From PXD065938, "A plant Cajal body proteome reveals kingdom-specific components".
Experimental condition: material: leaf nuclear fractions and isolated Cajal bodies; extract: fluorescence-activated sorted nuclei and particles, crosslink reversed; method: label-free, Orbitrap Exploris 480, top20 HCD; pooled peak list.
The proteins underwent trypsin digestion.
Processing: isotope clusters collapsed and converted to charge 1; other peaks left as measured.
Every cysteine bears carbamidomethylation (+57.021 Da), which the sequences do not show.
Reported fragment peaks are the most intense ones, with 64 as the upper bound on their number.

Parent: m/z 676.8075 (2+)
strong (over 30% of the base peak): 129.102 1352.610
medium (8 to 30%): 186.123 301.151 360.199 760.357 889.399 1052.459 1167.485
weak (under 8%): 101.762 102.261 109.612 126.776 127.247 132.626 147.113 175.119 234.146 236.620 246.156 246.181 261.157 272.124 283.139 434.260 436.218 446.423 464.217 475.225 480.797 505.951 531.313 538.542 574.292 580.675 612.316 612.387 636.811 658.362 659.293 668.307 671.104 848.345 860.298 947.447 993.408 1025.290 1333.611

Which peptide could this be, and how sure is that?
- GKDYEGEVDQGR	very strong

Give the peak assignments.
| m/z | ion |
|---|---|
| 175.119 | y1 |
| 186.123 | b2 |
| 283.139 | b3-H2O |
| 301.151 | b3 |
| 360.199 | y3 |
| 436.218 | a4 |
| 464.217 | b4 |
| 475.225 | y4 |
| 574.292 | y5 |
| 760.357 | y7 |
| 889.399 | y8 |
| 993.408 | b9 |
| 1052.459 | y9 |
| 1167.485 | y10 |
| 1352.610 | parent |

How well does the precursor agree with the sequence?
The m/z calculates to 676.8075, so the error is 0.0 ppm.

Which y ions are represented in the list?
y1, y3, y4, y5, y7, y8, y9 and y10.

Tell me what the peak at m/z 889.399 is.
The identity of the m/z 889.399 peak is y8: the last 8 residues (EGEVDQGR), charge 1+.